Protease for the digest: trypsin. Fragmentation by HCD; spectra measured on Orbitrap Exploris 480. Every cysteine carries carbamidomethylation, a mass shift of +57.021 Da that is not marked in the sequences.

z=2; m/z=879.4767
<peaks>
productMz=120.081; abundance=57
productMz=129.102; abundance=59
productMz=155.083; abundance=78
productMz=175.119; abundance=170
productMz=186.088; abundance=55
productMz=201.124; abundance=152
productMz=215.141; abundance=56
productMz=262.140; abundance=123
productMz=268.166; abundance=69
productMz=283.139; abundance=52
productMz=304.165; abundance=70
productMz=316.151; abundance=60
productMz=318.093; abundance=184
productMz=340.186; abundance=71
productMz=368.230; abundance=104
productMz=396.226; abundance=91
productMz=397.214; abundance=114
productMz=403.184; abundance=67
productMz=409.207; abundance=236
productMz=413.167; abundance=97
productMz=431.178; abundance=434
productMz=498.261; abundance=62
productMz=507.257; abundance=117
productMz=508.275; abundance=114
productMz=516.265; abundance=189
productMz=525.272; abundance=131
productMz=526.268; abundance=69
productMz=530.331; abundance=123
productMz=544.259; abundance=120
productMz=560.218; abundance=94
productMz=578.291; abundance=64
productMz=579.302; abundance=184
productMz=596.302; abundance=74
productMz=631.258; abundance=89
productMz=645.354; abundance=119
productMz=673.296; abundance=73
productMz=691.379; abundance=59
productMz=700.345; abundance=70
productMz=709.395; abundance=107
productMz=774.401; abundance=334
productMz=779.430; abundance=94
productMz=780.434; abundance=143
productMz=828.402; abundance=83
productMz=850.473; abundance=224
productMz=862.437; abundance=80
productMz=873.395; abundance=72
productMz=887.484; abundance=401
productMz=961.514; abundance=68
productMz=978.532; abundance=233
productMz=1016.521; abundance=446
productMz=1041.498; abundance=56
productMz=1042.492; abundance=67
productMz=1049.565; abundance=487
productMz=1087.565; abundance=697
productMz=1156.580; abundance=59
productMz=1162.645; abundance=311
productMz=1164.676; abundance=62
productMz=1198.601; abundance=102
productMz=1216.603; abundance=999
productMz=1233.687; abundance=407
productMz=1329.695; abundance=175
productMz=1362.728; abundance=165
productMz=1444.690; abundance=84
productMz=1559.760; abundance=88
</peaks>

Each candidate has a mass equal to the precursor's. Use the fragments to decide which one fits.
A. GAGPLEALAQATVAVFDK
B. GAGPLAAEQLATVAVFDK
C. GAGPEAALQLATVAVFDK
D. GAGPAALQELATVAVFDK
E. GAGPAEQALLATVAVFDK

The answer is A, GAGPLEALAQATVAVFDK. Series b and y, matched ions: 17 for A, 9 for B, 7 for C, 7 for D and 7 for E.

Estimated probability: 99%
Ion assignments: y2+ at 262.140 | y3+ at 409.207 | y4+ at 508.275 | y7+ at 779.430 | y8+ at 850.473 | y9+ at 978.532 | y10+ at 1049.565 | y11+ at 1162.645 | y12+ at 1233.687 | y13+ at 1362.728 | b3+ at 186.088 | b4+ at 283.139 | b5+ at 396.226 | b6+ at 525.272 | b7+ at 596.302 | b8+ at 709.395 | b9+ at 780.434 | y1-H2O+ at 129.102 | b6-H2O+ at 507.257 | b7-H2O+ at 578.291 | b8-H2O+ at 691.379 | b11-H2O+ at 961.514 | a5+ at 368.230 | int GPL at 268.166 | int PLE at 340.186 | immonium F at 120.081
Looks chimeric with: LSDDIEAEIEDLLER, 2+, precursor 880.43. Ions: y1+ at 175.119 | b2+ at 201.124 | y2+ at 304.165 | b3+ at 316.151 | b4+ at 431.178 | y4+ at 530.331 | b5+ at 544.259 | y5+ at 645.354 | y6+ at 774.401 | y7+ at 887.484 | y9+ at 1087.565 | y10+ at 1216.603 | y11+ at 1329.695